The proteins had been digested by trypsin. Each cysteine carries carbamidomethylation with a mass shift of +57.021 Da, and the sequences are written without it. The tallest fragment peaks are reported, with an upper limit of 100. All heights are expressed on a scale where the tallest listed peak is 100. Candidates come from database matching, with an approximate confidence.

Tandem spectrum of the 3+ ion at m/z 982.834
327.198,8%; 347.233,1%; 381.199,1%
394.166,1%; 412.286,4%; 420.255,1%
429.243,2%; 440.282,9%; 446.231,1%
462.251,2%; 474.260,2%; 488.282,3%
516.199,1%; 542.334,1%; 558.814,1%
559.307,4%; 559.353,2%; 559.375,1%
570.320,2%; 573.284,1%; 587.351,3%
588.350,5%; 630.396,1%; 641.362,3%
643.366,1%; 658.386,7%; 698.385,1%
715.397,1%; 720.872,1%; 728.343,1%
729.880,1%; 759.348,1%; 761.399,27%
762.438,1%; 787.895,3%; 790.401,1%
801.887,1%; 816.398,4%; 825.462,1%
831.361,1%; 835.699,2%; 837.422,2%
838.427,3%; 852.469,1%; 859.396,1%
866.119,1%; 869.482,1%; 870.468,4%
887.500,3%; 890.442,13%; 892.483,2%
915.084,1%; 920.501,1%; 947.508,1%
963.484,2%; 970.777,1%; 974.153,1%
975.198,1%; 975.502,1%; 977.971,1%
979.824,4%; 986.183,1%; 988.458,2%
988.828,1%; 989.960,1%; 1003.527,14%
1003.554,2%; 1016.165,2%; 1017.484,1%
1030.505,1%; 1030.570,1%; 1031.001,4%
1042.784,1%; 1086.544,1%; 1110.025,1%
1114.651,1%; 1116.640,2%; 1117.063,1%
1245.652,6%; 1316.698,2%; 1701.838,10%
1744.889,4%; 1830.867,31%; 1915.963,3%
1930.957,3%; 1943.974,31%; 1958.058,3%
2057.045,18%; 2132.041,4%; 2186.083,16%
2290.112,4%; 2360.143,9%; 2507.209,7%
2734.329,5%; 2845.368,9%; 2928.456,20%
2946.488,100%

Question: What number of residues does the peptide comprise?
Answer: Residues: 28.

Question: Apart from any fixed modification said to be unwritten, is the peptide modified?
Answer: None to report.

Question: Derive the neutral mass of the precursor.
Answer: Using (m/z − 1.00728) × 3, the mass is 2945.480 Da.

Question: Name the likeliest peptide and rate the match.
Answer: IVNLFAGTAEDAQKDGAEIIEPTTDTVK
Chance of being right: 0.99
Alternative assignments: none found

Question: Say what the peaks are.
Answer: {"y3": 347.23, "y4": 462.25, "y7": 761.40, "y7^2+": 381.20, "y8": 890.44, "y9": 1003.53, "y10^2+": 558.81, "y11": 1245.65, "y12": 1316.70, "y16": 1744.89, "y18": 1930.96, "y19^2+": 1030.51, "y23": 2360.14, "y24": 2507.21, "y26": 2734.33, "b3": 327.20, "b4": 440.28, "b5": 587.35, "b6": 658.39, "b9": 887.50, "b14^2+": 729.88, "b17": 1701.84, "b18": 1830.87, "b19": 1943.97, "b20": 2057.05, "b21": 2186.08, "b5-NH3": 570.32, "b6-NH3": 641.36, "b7-NH3": 698.39, "b9-H2O": 869.48, "b9-NH3": 870.47, "b14-H2O^2+": 720.87, "b19-H2O^2+": 963.48, "a6": 630.40, "a19": 1915.96, "prec": 2946.49}

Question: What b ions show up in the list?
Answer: b3, b4, b5, b6, b9, b14, b17, b18, b19, b20 and b21.